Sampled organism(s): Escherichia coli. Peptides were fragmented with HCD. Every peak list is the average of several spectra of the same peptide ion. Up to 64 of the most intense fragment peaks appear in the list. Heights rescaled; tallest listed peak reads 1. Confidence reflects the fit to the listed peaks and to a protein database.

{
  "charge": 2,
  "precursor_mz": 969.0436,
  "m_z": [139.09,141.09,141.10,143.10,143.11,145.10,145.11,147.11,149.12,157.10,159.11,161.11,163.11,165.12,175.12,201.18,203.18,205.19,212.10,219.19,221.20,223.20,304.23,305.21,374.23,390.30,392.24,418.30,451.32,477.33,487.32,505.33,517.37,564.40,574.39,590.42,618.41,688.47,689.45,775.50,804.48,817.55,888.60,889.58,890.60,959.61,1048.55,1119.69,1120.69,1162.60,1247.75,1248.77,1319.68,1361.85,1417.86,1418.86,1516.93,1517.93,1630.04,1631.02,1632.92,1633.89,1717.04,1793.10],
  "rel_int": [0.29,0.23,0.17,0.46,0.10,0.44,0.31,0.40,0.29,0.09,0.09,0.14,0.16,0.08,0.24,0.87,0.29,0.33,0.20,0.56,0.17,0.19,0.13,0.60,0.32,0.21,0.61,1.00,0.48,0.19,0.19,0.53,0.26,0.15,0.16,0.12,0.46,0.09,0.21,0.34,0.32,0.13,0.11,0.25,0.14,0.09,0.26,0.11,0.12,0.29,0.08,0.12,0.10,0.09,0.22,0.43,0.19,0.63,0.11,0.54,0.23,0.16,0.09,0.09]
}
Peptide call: [iTRAQ8plex]-SLIADEDNPNLK[iTRAQ8plex], very high
Mods: an iTRAQ 8-plex tag on the N-terminus and an iTRAQ 8-plex tag on K12; Formula: C70[13C]14H141N21[15N]2O28; Monoisotopic mass: 1936.0727 Da; Cleavages seen: 9 of 11; Protein match: Iron-sulfur cluster insertion protein ErpA (erpA, P0ACC3); Protein positions: 21-32; Organism: Escherichia coli; Residues the ladder does not order: E6-D7, P9-N10
Fragment annotation: 392.24 (b1) | 305.21 (cleaved tag) | 505.33 (b2) | 451.32 (y1) | 618.41 (b3) | 775.50 (y4) | 804.48 (b5) | 1162.60 (b8) | 1048.55 (b7) | 689.45 (b4) | 477.33 (a2) | 487.32 (b2-H2O) | 564.40 (y2) | 590.42 (a3) | 1319.68 (y9)